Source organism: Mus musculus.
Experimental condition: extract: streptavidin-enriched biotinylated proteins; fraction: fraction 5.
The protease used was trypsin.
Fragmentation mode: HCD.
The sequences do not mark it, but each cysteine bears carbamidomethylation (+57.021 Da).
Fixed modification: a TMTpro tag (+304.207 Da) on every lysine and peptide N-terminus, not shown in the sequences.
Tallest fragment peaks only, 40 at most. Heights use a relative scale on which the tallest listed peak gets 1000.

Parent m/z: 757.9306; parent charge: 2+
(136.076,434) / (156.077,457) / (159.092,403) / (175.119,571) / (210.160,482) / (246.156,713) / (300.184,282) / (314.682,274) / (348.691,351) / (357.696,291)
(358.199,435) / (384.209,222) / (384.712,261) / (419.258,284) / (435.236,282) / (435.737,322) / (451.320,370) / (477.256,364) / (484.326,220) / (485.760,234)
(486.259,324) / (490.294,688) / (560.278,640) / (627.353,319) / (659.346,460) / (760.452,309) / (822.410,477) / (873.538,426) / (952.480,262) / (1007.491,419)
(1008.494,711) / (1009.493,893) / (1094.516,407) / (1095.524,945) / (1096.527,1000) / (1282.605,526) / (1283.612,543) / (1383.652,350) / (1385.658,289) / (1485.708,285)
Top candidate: VEVQLPELFH (low)
Measured neutral mass: 1513.847 Da
Peak labels: y1 at 156.077, b4 at 760.452, b5 at 873.538